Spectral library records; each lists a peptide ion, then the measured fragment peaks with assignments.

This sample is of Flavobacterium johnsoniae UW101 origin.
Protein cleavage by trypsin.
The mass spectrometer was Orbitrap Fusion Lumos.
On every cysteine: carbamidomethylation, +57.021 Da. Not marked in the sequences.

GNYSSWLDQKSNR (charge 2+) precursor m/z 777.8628
136.075:9541 [Y immonium]
139.868:2086
142.610:3206
151.239:2493
159.091:3198 [W immonium]
171.518:2671
172.071:5859 [b2]
178.219:5513
197.523:3196
289.500:2861
291.565:2927
312.030:3318
333.412:3027
476.236:3113
504.289:3760 [y4]
510.466:3284
545.777:2842
632.345:9780 [y5]
747.372:9751 [y6]
860.453:10000 [y7]
1046.527:6509 [y8]
1133.558:4006 [y9]
1134.561:6104
1220.595:6040 [y10]
1301.342:3823
Est. probability: 99%

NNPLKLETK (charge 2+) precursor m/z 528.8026
129.101:3091 [y1-H2O]
130.085:679 [y1-NH3]
142.060:389
147.112:1569 [y1]
167.044:593
170.055:339
183.148:750 [internal PL-CO]
184.071:3347
195.039:1212
201.097:1029 [a2]
209.102:272
211.143:509 [internal PL]
212.066:3032 [b2-NH3]
229.092:3076 [b2]
230.149:613 [y2-H2O]
240.133:654
248.159:3486 [y2]
258.143:502
299.170:313
309.118:252 [b3-NH3]
326.144:674 [b3]
339.238:826 [internal PLK]
353.217:261
359.191:762 [y3-H2O]
371.227:546
377.201:647 [y3]
388.254:300
405.175:371
411.233:289 [a4]
414.761:3064 [y7^2]
422.201:538 [b4-NH3]
434.310:285
439.228:355 [b4]
440.759:319
452.321:673 [internal PLKL]
454.263:291
463.270:477 [y8-NH3^2]
471.782:908 [y8^2]
476.775:786
489.782:323
490.284:2898 [y4]
511.778:556
520.292:1198 [precursor-NH3^2]
550.295:307 [b5-NH3]
573.333:1012
581.362:1470 [internal PLKLE]
600.368:255 [y5-H2O]
618.379:1851 [y5]
664.397:280
669.389:305
680.405:260 [b6]
682.410:810 [internal PLKLET]
686.416:877
731.462:1262 [y6]
736.442:263
782.471:292
799.498:1414
809.446:760 [b7]
810.505:656 [y7-H2O]
828.514:10000 [y7]
849.527:297
910.524:258
928.539:930
953.527:413
Est. probability: 99%

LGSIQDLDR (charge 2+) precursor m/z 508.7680
102.054:367
107.048:360
129.101:357
136.074:1160
143.117:679 [a2]
147.112:373
155.117:288
171.111:1010 [b2]
173.127:659
175.118:1823 [y1]
196.143:1320
199.179:411
200.138:273
224.138:911
228.133:645
240.133:631 [b3-H2O]
247.106:2524
255.107:388
258.143:717 [b3]
259.106:305
265.116:363
272.134:1209 [y2-H2O]
275.101:3081
281.159:393
289.160:10000
304.127:1586
308.159:276
309.154:290
311.170:313
325.223:320
332.122:4260
344.122:511
361.148:1312
370.134:301
378.138:287
386.176:500
387.160:762
389.143:4956
400.185:246
403.228:842 [y3]
404.186:5659
438.196:457
456.222:255
457.205:263
471.334:269
474.232:1418
491.222:369
499.259:1027
500.243:684 [y4-H2O]
502.226:503
517.270:9575
518.253:1292 [y4]
612.342:262
628.302:293 [y5-H2O]
629.286:725 [y5-NH3]
630.353:1925
646.311:2386 [y5]
669.363:265
687.373:1523
726.384:1198
744.394:2778
759.393:645 [y6]
846.425:1089 [y7]
903.446:2456 [y8]
Est. probability: 99%